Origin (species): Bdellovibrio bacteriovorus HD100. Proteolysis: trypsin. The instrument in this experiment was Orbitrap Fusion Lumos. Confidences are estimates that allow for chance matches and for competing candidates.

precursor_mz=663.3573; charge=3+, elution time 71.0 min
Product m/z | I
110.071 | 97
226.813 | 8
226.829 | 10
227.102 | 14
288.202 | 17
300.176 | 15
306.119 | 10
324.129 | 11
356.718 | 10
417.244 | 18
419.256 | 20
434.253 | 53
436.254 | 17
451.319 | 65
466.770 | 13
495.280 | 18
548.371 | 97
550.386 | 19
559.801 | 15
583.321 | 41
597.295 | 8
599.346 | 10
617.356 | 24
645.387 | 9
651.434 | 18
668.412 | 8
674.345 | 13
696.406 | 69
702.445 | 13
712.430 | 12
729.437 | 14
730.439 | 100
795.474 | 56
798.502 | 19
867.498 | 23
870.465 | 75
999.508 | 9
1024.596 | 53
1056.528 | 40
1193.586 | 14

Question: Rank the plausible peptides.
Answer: (+304.21)-MFLVHGEPVAADELR - 99%

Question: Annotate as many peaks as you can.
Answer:
110.071 imm. H
870.465 y8
696.406 b3
795.474 b4
583.321 b2
1056.528 y10
417.244 y3
495.280 b6^2
288.202 y2
436.254 b1
559.801 b7^2
1193.586 y11
227.102 internal-EP
466.770 b5^2
674.345 y6
324.129 internal-HGE
306.119 internal-HGE-H2O
999.508 y9
668.412 a3
597.295 y11^2
Likely interfering peptide: (+304.21)-NPTLHVPEFTVK(+304.21)/3 at m/z 664.06, with y1 451.319, y2 550.386, b3 617.356, y3 651.434, b4 730.439, y4 798.502, b5 867.498, y6 1024.596